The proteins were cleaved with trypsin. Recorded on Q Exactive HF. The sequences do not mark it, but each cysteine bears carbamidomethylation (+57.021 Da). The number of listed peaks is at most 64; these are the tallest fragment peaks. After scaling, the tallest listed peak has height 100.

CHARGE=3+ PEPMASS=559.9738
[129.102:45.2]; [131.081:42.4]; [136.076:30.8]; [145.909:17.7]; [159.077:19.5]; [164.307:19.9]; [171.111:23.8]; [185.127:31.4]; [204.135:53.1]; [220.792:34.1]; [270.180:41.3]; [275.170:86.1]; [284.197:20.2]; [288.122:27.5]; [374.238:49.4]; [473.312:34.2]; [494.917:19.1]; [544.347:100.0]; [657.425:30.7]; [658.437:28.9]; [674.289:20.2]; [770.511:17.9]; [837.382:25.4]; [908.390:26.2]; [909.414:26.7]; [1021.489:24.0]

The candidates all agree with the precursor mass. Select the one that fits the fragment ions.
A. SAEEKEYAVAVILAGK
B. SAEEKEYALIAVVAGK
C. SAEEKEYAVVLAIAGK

The answer is SAEEKEYALIAVVAGK, option B. Match counts for b and y ions: 7 for A, 12 for B and 7 for C.

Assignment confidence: firm
Annotated peaks: 204.135 [y2] | 275.170 [y3] | 374.238 [y4] | 473.312 [y5] | 544.347 [y6] | 657.425 [y7] | 770.511 [y8] | 159.077 [b2] | 288.122 [b3] | 674.289 [b6] | 908.390 [b8] | 1021.489 [b9] | 129.102 [y1-H2O] | 131.081 [a2] | 171.111 [AV internal] | 185.127 [AL internal] | 270.180 [AVV internal] | 284.197 [IAV internal] | 136.076 [Imm-Y]